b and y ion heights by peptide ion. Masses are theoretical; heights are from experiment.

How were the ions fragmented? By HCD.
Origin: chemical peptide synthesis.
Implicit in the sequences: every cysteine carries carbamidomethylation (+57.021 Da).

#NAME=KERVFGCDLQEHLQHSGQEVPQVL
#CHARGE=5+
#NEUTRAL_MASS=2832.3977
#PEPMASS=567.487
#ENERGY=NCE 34
| mass | Intensity | ion |
| --- | --- | --- |
| 132.102 | 594 | y1 |
| 231.170 | 228 | y2 |
| 258.145 | 25 | b2 |
| 496.735 | 89 | b8²⁺ |
| 538.268 | 164 | b13³⁺ |
| 553.277 | 51 | b9²⁺ |
| 617.306 | 89 | b10²⁺ |
| 626.641 | 38 | b15³⁺ |
| 655.651 | 38 | b16³⁺ |
| 674.659 | 126 | b17³⁺ |
| 681.827 | 51 | b11²⁺ |
| 717.345 | 468 | b18³⁺ |
| 750.357 | 89 | b12²⁺ |
| 760.359 | 999 | b19³⁺ |
| 793.382 | 177 | b20³⁺ |
| 806.899 | 38 | b13²⁺ |
| 807.394 | 51 | y21³⁺ |
| 812.451 | 25 | y7 |
| 870.928 | 76 | b14²⁺ |
| 939.457 | 76 | b15²⁺ |
| 982.973 | 13 | b16²⁺ |
| 992.462 | 51 | b8 |
| 1011.484 | 25 | b17²⁺ |
| 1075.513 | 38 | b18²⁺ |
| 1140.035 | 63 | b19²⁺ |
| 1189.569 | 25 | b20²⁺ |

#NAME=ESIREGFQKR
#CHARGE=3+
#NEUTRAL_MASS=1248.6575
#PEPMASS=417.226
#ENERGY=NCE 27
| mass | Intensity | ion |
| --- | --- | --- |
| 152.111 | 28 | y2²⁺ |
| 175.119 | 527 | y1 |
| 216.140 | 83 | y3²⁺ |
| 217.082 | 69 | b2 |
| 289.674 | 278 | y4²⁺ |
| 303.214 | 736 | y2 |
| 318.185 | 916 | y5²⁺ |
| 382.706 | 83 | y6²⁺ |
| 431.272 | 958 | y3 |
| 460.757 | 597 | y7²⁺ |
| 486.267 | 28 | b4 |
| 517.299 | 666 | y8²⁺ |
| 538.280 | 97 | b9²⁺ |
| 560.815 | 999 | y9²⁺ |
| 578.341 | 153 | y4 |
| 615.310 | 42 | b5 |
| 635.362 | 97 | y5 |
| 672.331 | 55 | b6 |
| 764.405 | 55 | y6 |
| 819.400 | 42 | b7 |

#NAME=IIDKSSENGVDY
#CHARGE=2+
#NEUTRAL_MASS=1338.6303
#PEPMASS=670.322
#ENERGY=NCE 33
| mass | Intensity | ion |
| --- | --- | --- |
| 182.081 | 729 | y1 |
| 227.175 | 260 | b2 |
| 297.108 | 999 | y2 |
| 342.202 | 100 | b3 |
| 396.177 | 20 | y3 |
| 470.297 | 80 | b4 |
| 472.738 | 40 | b9²⁺ |
| 557.329 | 110 | b5 |
| 644.361 | 30 | b6 |
| 773.404 | 110 | b7 |
| 887.447 | 70 | b8 |
| 944.468 | 350 | b9 |
| 1043.537 | 70 | b10 |
| 1113.469 | 200 | y10 |
| 1158.564 | 120 | b11 |
| 1226.554 | 40 | y11 |

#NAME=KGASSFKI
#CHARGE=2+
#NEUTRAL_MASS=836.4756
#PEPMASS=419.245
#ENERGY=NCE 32
| mass | Intensity | ion |
| --- | --- | --- |
| 132.102 | 450 | y1 |
| 186.124 | 50 | b2 |
| 257.161 | 100 | b3 |
| 260.197 | 700 | y2 |
| 344.193 | 100 | b4 |
| 407.265 | 100 | y3 |
| 431.225 | 300 | b5 |
| 494.297 | 100 | y4 |
| 578.293 | 999 | b6 |
| 581.329 | 100 | y5 |
| 652.366 | 100 | y6 |
| 706.388 | 400 | b7 |
| 709.388 | 650 | y7 |

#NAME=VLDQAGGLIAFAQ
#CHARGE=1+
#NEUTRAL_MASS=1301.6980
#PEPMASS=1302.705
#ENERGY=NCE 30
| mass | Intensity | ion |
| --- | --- | --- |
| 147.076 | 160 | y1 |
| 213.160 | 210 | b2 |
| 218.114 | 200 | y2 |
| 365.182 | 230 | y3 |
| 456.245 | 190 | b4 |
| 527.282 | 320 | b5 |
| 641.325 | 480 | b7 |
| 754.409 | 999 | b8 |
| 867.493 | 300 | b9 |
| 938.531 | 200 | b10 |

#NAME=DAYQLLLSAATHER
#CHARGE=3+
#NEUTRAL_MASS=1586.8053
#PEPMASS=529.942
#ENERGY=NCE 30
| mass | Intensity | ion |
| --- | --- | --- |
| 187.071 | 380 | b2 |
| 271.638 | 70 | y4²⁺ |
| 307.156 | 120 | y5²⁺ |
| 342.675 | 60 | y6²⁺ |
| 350.135 | 170 | b3 |
| 386.191 | 450 | y7²⁺ |
| 442.733 | 519 | y8²⁺ |
| 478.193 | 80 | b4 |
| 499.275 | 589 | y9²⁺ |
| 542.268 | 280 | y4 |
| 555.817 | 979 | y10²⁺ |
| 613.305 | 440 | y5 |
| 619.846 | 390 | y11²⁺ |
| 684.342 | 400 | y6 |
| 701.378 | 390 | y12²⁺ |
| 771.374 | 999 | y7 |
| 884.458 | 649 | y8 |
| 997.543 | 350 | y9 |
| 1110.627 | 170 | y10 |

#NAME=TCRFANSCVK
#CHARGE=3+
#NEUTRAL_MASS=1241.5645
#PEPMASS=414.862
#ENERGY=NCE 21
| mass | Intensity | ion |
| --- | --- | --- |
| 147.113 | 60 | y1 |
| 209.597 | 20 | b3²⁺ |
| 246.181 | 30 | y2 |
| 247.126 | 20 | y4²⁺ |
| 262.086 | 40 | b2 |
| 283.131 | 50 | b4²⁺ |
| 304.147 | 30 | y5²⁺ |
| 318.650 | 130 | b5²⁺ |
| 375.671 | 80 | b6²⁺ |
| 406.212 | 80 | y3 |
| 418.187 | 30 | b3 |
| 419.187 | 20 | b7²⁺ |
| 491.250 | 400 | y8²⁺ |
| 493.244 | 250 | y4 |
| 499.203 | 20 | b8²⁺ |
| 565.255 | 50 | b4 |
| 571.266 | 999 | y9²⁺ |
| 607.287 | 410 | y5 |
| 636.292 | 90 | b5 |
| 678.324 | 60 | y6 |
| 750.335 | 20 | b6 |

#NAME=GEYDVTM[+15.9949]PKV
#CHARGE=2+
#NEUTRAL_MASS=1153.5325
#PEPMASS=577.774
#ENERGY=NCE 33
| mass | Intensity | ion |
| --- | --- | --- |
| 118.086 | 30 | y1 |
| 187.071 | 529 | b2 |
| 246.181 | 120 | y2 |
| 343.234 | 999 | y3 |
| 350.135 | 50 | b3 |
| 465.162 | 100 | b4 |
| 484.742 | 30 | y8²⁺ |
| 490.269 | 190 | y4 |
| 591.317 | 679 | y5 |
| 690.385 | 589 | y6 |
| 805.412 | 829 | y7 |
| 968.476 | 450 | y8 |

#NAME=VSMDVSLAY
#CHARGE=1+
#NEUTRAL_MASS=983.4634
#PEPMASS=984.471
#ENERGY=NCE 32
| mass | Intensity | ion |
| --- | --- | --- |
| 182.081 | 50 | y1 |
| 187.108 | 410 | b2 |
| 253.118 | 180 | y2 |
| 318.148 | 60 | b3 |
| 433.175 | 999 | b4 |
| 453.234 | 20 | y4 |
| 532.244 | 80 | b5 |
| 619.276 | 80 | b6 |
| 732.360 | 30 | b7 |
| 803.397 | 20 | b8 |

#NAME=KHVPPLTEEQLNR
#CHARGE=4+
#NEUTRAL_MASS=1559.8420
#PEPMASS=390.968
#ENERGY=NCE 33
| mass | Intensity | ion |
| --- | --- | --- |
| 175.119 | 929 | y1 |
| 201.627 | 30 | y3²⁺ |
| 231.645 | 130 | b4²⁺ |
| 266.161 | 160 | b2 |
| 280.171 | 220 | b5²⁺ |
| 289.162 | 999 | y2 |
| 336.713 | 60 | b6²⁺ |
| 365.230 | 629 | b3 |
| 387.237 | 90 | b7²⁺ |
| 402.246 | 989 | y3 |
| 451.758 | 70 | b8²⁺ |
| 462.282 | 150 | b4 |
| 478.256 | 40 | y12³⁺ |
| 516.280 | 50 | b9²⁺ |
| 530.305 | 260 | y4 |
| 559.335 | 30 | b5 |
| 659.347 | 80 | y5 |
| 672.419 | 130 | b6 |
| 773.467 | 50 | b7 |
| 788.390 | 30 | y6 |
| 889.437 | 30 | y7 |
| 902.509 | 30 | b8 |

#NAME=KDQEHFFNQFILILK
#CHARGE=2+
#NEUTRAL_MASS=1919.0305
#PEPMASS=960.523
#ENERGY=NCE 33
| mass | Intensity | ion |
| --- | --- | --- |
| 147.113 | 200 | y1 |
| 260.197 | 380 | y2 |
| 373.281 | 240 | y3 |
| 486.365 | 170 | y4 |
| 587.767 | 270 | b9²⁺ |
| 638.289 | 200 | b5 |
| 661.302 | 999 | b10²⁺ |
| 717.844 | 869 | b11²⁺ |
| 774.386 | 509 | b12²⁺ |
| 785.358 | 120 | b6 |
| 830.928 | 160 | b13²⁺ |
| 896.475 | 90 | y14²⁺ |
| 1046.469 | 100 | b8 |
| 1135.687 | 120 | y9 |
| 1174.528 | 110 | b9 |
| 1282.756 | 120 | y10 |
| 1321.596 | 170 | b10 |
| 1419.815 | 70 | y11 |
| 1434.680 | 170 | b11 |
| 1547.764 | 180 | b12 |
| 1660.848 | 170 | b13 |

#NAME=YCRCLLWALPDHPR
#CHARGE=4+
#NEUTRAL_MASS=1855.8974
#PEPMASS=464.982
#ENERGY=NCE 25
| mass | Intensity | ion |
| --- | --- | --- |
| 175.119 | 20 | y1 |
| 205.119 | 40 | y3²⁺ |
| 272.172 | 170 | y2 |
| 311.159 | 559 | y5²⁺ |
| 320.620 | 70 | b4²⁺ |
| 324.101 | 20 | b2 |
| 331.175 | 110 | y8³⁺ |
| 367.701 | 240 | y6²⁺ |
| 368.870 | 20 | y9³⁺ |
| 377.162 | 200 | b5²⁺ |
| 403.219 | 160 | y7²⁺ |
| 409.231 | 170 | y3 |
| 433.704 | 90 | b6²⁺ |
| 480.202 | 30 | b3 |
| 496.259 | 500 | y8²⁺ |
| 511.942 | 30 | y12³⁺ |
| 524.258 | 70 | y4 |
| 526.744 | 80 | b7²⁺ |
| 552.801 | 90 | y9²⁺ |
| 562.262 | 120 | b8²⁺ |
| 565.285 | 30 | y13³⁺ |
| 621.310 | 999 | y5 |
| 640.233 | 90 | b4 |
| 734.394 | 180 | y6 |
| 753.317 | 320 | b5 |
| 805.432 | 170 | y7 |
| 866.401 | 230 | b6 |
| 1123.518 | 20 | b8 |